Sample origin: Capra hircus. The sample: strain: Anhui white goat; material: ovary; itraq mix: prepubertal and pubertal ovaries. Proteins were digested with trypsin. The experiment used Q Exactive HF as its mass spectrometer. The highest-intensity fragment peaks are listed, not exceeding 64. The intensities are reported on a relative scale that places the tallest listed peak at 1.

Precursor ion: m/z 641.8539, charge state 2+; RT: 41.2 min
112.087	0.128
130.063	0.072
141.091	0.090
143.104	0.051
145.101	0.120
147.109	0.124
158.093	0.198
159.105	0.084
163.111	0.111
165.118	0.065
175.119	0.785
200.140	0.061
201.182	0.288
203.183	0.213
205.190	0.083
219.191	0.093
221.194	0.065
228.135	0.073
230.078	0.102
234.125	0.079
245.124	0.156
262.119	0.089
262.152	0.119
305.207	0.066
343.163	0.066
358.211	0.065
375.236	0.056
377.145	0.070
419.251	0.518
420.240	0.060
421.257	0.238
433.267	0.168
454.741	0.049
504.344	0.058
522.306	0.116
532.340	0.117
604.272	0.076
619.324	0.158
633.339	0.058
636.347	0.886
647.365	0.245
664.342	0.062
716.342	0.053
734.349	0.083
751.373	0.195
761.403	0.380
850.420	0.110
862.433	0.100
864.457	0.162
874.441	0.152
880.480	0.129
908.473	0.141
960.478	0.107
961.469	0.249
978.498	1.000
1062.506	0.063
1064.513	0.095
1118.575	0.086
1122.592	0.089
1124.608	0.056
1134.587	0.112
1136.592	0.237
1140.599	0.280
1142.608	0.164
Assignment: [iTRAQ8plex]-NIDNFLSR
ID confidence: 99%
Modifications: an iTRAQ 8-plex tag on the N-terminus; Formula: C49[13C]7H91N16[15N]O17; Calculated mass: 1281.6984 Da; Intensity explained: 49%; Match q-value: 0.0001; Measured neutral mass: 1281.693 Da; Order not shown by the fragments: none
Explained peaks:
112.087	0.128 <imm R-NH3>
130.063	0.072 <n/a>
141.091	0.090 <n/a>
143.104	0.051 <n/a>
145.101	0.120 <n/a>
147.109	0.124 <n/a>
158.093	0.198 <y1-NH3>
159.105	0.084 <n/a>
163.111	0.111 <n/a>
165.118	0.065 <n/a>
175.119	0.785 <y1>
200.140	0.061 <n/a>
201.182	0.288 <n/a>
203.183	0.213 <n/a>
205.190	0.083 <n/a>
219.191	0.093 <n/a>
221.194	0.065 <n/a>
228.135	0.073 <n/a>
230.078	0.102 <internal DN>
234.125	0.079 <internal NF-CO>
245.124	0.156 <y2-NH3>
262.119	0.089 <internal NF>
262.152	0.119 <y2>
305.207	0.066 <n/a>
343.163	0.066 <internal IDN>
358.211	0.065 <y3-NH3>
375.236	0.056 <y3>
377.145	0.070 <internal DNF>
419.251	0.518 <b1>
420.240	0.060 <n/a>
421.257	0.238 <n/a>
433.267	0.168 <n/a>
454.741	0.049 <n/a>
504.344	0.058 <a2>
522.306	0.116 <y4>
532.340	0.117 <b2>
604.272	0.076 <n/a>
619.324	0.158 <y5-NH3>
633.339	0.058 <parent-NH3++>
636.347	0.886 <y5>
647.365	0.245 <b3>
664.342	0.062 <n/a>
716.342	0.053 <n/a>
734.349	0.083 <y6-NH3>
751.373	0.195 <y6>
761.403	0.380 <b4>
850.420	0.110 <n/a>
862.433	0.100 <n/a>
864.457	0.162 <y7>
874.441	0.152 <n/a>
880.480	0.129 <a5>
908.473	0.141 <b5>
960.478	0.107 <n/a>
961.469	0.249 <n/a>
978.498	1.000 <n/a>
1062.506	0.063 <n/a>
1064.513	0.095 <n/a>
1118.575	0.086 <n/a>
1122.592	0.089 <n/a>
1124.608	0.056 <n/a>
1134.587	0.112 <n/a>
1136.592	0.237 <n/a>
1140.599	0.280 <n/a>
1142.608	0.164 <n/a>